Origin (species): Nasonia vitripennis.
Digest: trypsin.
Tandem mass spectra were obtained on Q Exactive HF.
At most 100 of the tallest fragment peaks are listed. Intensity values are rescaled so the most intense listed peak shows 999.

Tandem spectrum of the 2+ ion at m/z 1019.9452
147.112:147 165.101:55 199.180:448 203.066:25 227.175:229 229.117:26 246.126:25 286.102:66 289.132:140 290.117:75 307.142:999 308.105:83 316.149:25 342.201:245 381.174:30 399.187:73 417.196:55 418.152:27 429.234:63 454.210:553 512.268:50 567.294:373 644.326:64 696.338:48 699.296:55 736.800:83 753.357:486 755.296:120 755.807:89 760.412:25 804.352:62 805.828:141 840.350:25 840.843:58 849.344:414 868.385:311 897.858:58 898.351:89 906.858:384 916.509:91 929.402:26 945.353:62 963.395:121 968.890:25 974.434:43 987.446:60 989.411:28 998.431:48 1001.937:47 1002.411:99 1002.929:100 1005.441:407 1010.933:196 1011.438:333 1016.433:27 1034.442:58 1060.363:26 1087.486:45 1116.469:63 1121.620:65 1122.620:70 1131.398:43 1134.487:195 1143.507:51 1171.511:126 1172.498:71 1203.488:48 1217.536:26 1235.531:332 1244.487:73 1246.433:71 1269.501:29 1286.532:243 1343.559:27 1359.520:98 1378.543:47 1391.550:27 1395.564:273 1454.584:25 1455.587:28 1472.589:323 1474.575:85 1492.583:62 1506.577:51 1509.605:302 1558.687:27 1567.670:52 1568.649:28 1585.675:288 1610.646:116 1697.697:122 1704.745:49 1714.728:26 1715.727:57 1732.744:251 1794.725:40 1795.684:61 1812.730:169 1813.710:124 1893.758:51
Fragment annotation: 147.112 = y1 | 199.180 = a2 | 203.066 = internal-DS | 227.175 = b2 | 229.117 = internal-LD | 289.132 = y2-H2O | 290.117 = y2-NH3 | 307.142 = y2 | 308.105 = internal-FC[+57.0215] | 316.149 = internal-LDS | 342.201 = b3 | 417.196 = internal-LDST | 429.234 = b4 | 454.210 = y3 | 512.268 = b5-H2O | 567.294 = y4 | 644.326 = b6 | 696.338 = y5 | 736.800 = b13++ | 753.357 = y6 | 804.352 = b7 | 805.828 = y13++ | 849.344 = y14++ | 868.385 = y7 | 897.858 = y15-H2O++ | 898.351 = y15-NH3++ | 906.858 = y15++ | 963.395 = y16++ | 1005.441 = y8 | 1010.933 = prec-H2O++ | 1011.438 = prec-NH3++ | 1016.433 = b9-H2O | 1034.442 = b9 | 1116.469 = y9-H2O | 1134.487 = y9 | 1143.507 = a10 | 1171.511 = b10 | 1235.531 = y10 | 1269.501 = b11-NH3 | 1286.532 = b11 | 1343.559 = b12 | 1378.543 = y11-NH3 | 1395.564 = y11 | 1454.584 = b13-H2O | 1455.587 = b13-H2O isotope | 1472.589 = b13 | 1492.583 = y12-NH3 | 1509.605 = y12 | 1567.670 = b14-H2O | 1568.649 = b14-NH3 | 1585.675 = b14 | 1610.646 = y13 | 1697.697 = y14 | 1704.745 = a15 | 1714.728 = b15-H2O | 1715.727 = b15-NH3 | 1732.744 = b15 | 1795.684 = y15-NH3
Leading candidate: LLDSTNC[+57.0215]TEHDGELFC[+57.0215]K (very strong, 99%)
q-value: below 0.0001
Order not fixed by the main ion series: none